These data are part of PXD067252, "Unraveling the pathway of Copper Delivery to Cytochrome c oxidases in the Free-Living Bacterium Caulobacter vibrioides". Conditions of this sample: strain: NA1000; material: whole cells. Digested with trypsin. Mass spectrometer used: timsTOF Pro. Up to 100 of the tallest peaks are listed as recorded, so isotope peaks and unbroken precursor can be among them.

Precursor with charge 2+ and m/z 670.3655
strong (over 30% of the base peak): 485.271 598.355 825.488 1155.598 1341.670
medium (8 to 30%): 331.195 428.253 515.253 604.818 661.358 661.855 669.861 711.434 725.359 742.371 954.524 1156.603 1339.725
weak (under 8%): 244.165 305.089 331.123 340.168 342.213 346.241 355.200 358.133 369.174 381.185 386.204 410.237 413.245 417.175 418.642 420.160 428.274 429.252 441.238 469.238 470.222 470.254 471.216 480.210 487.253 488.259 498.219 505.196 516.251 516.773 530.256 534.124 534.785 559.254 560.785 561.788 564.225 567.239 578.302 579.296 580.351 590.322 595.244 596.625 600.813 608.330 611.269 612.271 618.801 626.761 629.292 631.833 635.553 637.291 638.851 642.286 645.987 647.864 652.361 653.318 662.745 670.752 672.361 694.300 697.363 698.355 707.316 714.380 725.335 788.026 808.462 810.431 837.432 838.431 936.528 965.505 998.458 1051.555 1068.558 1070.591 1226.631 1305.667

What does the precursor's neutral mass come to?
First m/z − 1.00728, then × 2: 1338.716 Da.

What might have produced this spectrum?
  LASNENLLGPSPK, secure, 99%

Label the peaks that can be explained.
244.165: y2 +PK; 331.195: y3 +S; 428.253: y4 +P; 485.271: y5 +G; 598.355: y6 +L; 711.434: y7 +L; 825.488: y8 +N; 413.245: y8++; 954.524: y9 +E; 1068.558: y10 +N; 534.785: y10++; 1155.598: y11 +S; 578.302: y11++; 1226.631: y12 +A; 386.204: b4; 515.253: b5 +E; 629.292: b6 +N; 742.371: b7 +L; 410.237: y4-H2O; 580.351: y6-H2O; 808.462: y8-NH3; 936.528: y9-H2O; 1051.555: y10-NH3; 604.818: y12-H2O++; 369.174: b4-NH3; 498.219: b5-NH3; 611.269: b6-H2O; 725.335: b7-NH3; 837.432: b8-H2O; 487.253: a5; 714.380: a7; 661.358: precursor-H2O++; 661.855: precursor-NH3++; 1339.725: precursor; 331.123: SNE internal; 355.200: LGPS internal; 358.133: NEN internal; 471.216: NENL internal; 429.252: y4 isotope; 488.259: a5 isotope; 612.271: b6-H2O isotope; 838.431: b8-H2O isotope; 1156.603: y11 isotope

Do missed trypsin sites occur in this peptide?
No.

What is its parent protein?
Histidinol-phosphate aminotransferase 2 (hisC2, Q9A5B6), residues 53 to 65.

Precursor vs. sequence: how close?
Expected m/z 670.3644; deviation +1.6 ppm.

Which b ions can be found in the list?
b4, b5, b6 and b7.